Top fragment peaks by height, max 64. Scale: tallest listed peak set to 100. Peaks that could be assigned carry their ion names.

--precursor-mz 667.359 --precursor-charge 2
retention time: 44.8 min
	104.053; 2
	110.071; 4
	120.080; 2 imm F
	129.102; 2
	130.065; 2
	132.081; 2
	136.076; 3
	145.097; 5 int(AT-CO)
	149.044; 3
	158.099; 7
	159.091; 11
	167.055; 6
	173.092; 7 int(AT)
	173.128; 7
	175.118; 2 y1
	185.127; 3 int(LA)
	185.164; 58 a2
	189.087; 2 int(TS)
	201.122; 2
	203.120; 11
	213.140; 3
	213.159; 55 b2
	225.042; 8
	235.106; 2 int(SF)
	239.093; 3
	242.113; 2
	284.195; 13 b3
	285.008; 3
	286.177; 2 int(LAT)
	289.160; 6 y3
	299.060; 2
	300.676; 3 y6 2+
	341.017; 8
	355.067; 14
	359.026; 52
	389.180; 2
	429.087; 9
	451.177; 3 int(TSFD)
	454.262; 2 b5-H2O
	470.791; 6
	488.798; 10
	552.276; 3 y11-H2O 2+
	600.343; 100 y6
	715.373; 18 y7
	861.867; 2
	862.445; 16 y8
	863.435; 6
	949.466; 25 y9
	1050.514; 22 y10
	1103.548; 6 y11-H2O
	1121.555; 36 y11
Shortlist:
#1 VLATSFDPTLGGR (firm)
Chemical formula: C59H96N16O19; Calculated mass: 1332.7038 Da; Share of listed intensity explained: 67%; Neutral mass: 1332.703 Da; Order not shown by the fragments: V1-L2, P8-L10

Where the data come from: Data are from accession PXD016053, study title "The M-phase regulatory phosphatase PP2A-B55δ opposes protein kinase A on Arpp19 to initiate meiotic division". Sample species: Xenopus laevis. Digestion was done with trypsin. Note that the instrument was Q Exactive Plus.